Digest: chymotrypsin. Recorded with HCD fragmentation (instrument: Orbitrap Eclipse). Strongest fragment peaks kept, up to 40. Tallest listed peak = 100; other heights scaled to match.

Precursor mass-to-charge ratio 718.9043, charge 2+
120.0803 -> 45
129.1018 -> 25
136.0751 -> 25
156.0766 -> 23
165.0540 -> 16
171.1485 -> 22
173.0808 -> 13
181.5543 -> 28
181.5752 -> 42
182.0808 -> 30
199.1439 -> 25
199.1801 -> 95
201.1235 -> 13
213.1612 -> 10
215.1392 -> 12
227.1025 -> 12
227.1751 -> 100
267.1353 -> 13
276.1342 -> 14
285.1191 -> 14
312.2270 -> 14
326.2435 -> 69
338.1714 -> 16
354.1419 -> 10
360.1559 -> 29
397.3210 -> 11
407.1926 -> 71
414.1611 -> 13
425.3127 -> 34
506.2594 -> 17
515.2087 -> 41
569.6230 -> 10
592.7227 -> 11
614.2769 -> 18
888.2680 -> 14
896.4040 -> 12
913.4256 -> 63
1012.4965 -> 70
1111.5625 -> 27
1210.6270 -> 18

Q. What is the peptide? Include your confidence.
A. LLVVVGEIVTEEH (confidence 0.99)

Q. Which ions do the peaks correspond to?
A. b2+ = 227.1751 | a2+ = 199.1801 | y9+ = 1012.4965 | b3+ = 326.2435 | y8+ = 913.4256 | y4+ = 515.2087 | b4+ = 425.3127 | y10+ = 1111.5625 | VV internal = 199.1439 | y1+ = 156.0766 | VV-CO internal = 171.1485 | y5+ = 614.2769 | y11+ = 1210.6270 | LVV internal = 312.2270 | y2+ = 285.1191 | VT internal = 201.1235 | y3+ = 414.1611 | LV internal = 213.1612

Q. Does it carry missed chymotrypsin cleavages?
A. 2, located after L1 and L2.

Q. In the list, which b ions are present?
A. b2, b3 and b4.

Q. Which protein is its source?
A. Microtubule-associated protein 1B (MAP1B, P46821), residues 39 to 51.